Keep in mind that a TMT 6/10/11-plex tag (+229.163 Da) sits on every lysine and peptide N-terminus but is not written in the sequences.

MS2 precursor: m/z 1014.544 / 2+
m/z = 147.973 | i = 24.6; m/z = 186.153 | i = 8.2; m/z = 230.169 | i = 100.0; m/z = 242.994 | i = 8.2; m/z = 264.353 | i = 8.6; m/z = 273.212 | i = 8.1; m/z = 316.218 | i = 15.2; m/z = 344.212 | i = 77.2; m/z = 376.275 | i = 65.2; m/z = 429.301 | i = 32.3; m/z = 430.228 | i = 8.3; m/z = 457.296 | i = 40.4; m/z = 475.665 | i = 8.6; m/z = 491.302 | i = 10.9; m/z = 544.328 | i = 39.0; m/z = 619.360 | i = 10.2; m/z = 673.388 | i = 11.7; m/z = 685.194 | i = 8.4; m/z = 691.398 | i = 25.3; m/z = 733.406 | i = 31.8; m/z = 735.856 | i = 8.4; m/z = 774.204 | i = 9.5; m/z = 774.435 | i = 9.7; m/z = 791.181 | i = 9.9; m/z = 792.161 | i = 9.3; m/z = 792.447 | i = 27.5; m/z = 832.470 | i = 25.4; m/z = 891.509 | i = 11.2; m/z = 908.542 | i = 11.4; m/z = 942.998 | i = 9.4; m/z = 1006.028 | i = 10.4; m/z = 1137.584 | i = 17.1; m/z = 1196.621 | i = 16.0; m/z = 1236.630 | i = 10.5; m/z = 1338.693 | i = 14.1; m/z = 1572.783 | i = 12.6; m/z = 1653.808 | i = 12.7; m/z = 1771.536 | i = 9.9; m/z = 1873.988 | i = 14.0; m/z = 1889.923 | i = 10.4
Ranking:
1. NISFTVW(kyn)DVGGQDK (confidence 90%)
Mods: oxidation to kynurenine on W7 | Molecular formula: C85[13C]8H144N20[15N]2O28 | Measured neutral mass: 2027.073 Da | Order not fixed by the main ion series: W7-D8
Ions assigned:
- 376.275: y1
- 491.302: y2
- 619.360: y3
- 733.406: y5
- 832.470: y6
- 1137.584: y8
- 1236.630: y9
- 344.212: b1
- 457.296: b2
- 544.328: b3
- 691.398: b4
- 792.447: b5
- 891.509: b6
- 1196.621: b8
- 673.388: b4-H2O
- 774.435: b5-H2O
- 316.218: a1
- 429.301: a2
- 1006.028: precursor-NH3++
- 230.169: whole tag

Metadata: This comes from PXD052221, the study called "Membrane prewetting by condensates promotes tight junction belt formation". Species: Canis lupus familiaris. Sample conditions: strain: MDCK-II. Proteins were cut into peptides with trypsin. Analysis was carried out on Orbitrap Fusion Lumos.